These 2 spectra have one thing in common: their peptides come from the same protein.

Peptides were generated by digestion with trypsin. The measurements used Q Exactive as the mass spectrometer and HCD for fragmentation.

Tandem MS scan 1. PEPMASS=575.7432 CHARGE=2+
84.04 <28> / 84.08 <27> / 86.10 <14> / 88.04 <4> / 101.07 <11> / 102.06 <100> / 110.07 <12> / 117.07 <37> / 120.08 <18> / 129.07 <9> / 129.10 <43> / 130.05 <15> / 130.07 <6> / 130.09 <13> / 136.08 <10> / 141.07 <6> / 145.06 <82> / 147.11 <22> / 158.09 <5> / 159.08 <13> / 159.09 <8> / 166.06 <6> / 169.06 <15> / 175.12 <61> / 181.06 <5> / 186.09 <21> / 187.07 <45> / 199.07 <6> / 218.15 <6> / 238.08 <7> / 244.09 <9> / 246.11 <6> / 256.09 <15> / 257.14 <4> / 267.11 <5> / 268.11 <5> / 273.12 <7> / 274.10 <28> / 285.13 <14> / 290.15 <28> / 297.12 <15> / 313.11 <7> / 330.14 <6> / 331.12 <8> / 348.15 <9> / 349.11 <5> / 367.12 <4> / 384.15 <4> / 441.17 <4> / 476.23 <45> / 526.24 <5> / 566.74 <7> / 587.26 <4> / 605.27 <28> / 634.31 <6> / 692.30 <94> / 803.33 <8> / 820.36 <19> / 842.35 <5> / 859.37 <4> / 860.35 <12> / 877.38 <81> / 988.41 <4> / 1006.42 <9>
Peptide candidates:
1) SGEGQSEWDR [99%]
What each peak is: y1 at 175.12, y2 at 290.15, y3 at 476.23, y4 at 605.27, y5 at 692.30, y6 at 820.36, y7 at 877.38, y8 at 1006.42, b2 at 145.06, b3 at 274.10, b4 at 331.12, y1-17 at 158.09, y2-17 at 273.12, y4-18 at 587.26, y6-17 at 803.33, y7-18 at 859.37, y7-17 at 860.35, y8-18 at 988.41, b3-18 at 256.09, b4-18 at 313.11, b5-18 at 441.17, a2 at 117.07, a3 at 246.11, precursor-18^2+ at 566.74, internal-GE-28 at 159.08, internal-GE-18 at 169.06, internal-GQ at 186.09, internal-GE at 187.07, internal-GEG at 244.09, Imm-E-18 at 84.04, Imm-D at 88.04, Imm-Q at 101.07, Imm-E at 102.06, Imm-W at 159.09

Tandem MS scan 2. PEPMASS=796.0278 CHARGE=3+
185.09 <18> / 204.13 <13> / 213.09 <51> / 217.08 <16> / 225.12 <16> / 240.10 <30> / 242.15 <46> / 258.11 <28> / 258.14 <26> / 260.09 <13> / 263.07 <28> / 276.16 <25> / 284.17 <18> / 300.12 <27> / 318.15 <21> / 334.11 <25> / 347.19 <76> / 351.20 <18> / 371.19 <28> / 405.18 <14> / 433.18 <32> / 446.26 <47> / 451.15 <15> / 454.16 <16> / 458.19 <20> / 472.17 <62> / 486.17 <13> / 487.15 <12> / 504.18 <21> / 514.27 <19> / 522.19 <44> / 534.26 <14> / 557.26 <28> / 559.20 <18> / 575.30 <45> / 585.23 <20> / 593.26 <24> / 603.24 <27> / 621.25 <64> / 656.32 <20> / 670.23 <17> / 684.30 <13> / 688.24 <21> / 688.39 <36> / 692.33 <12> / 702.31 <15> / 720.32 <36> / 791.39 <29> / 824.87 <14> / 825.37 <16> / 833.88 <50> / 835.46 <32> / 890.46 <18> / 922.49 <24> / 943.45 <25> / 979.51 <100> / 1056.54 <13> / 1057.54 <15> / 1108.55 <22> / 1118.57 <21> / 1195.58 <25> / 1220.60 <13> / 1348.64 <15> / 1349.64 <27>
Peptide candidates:
1) STDM[Oxidation]AVVPDSGDSEGSFIEVAEK [99%]
What each peak is: y2 at 276.16, y3 at 347.19, y4 at 446.26, y5 at 575.30, y6 at 688.39, y7 at 835.46, y8 at 922.49, y9 at 979.51, y10 at 1108.55, y11 at 1195.58, y16^2+ at 833.88, b4 at 451.15, b5 at 522.19, b6 at 621.25, b7 at 720.32, y2-18 at 258.14, y16-18^2+ at 824.87, b5-64 at 458.19, b5-18 at 504.18, b6-64 at 557.26, b6-18 at 603.24, b7-64 at 656.32, b7-18 at 702.31, a6 at 593.26, a7 at 692.33, internal-PD-28 at 185.09, internal-PD at 213.09, internal-TD at 217.08, internal-DSG at 260.09, internal-DM[Oxidation] at 263.07, internal-PDS at 300.12, internal-M[Oxidation]AV at 318.15, internal-DM[Oxidation]A at 334.11, internal-DM[Oxidation]AV at 433.18, internal-PDSGD at 472.17, internal-PDSGDS at 559.20, y16-18^2+ isotope at 825.37

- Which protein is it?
  Succinyl-diaminopimelate desuccinylase (COPRO5265_0246, B5Y767, Coprothermobacter proteolyticus).

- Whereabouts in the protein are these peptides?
  SGEGQSEWDR (32-41), STDMAVVPDSGDSEGSFIEVAEK (177-199).

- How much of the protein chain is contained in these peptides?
  33 of the 406 residues, or 8%.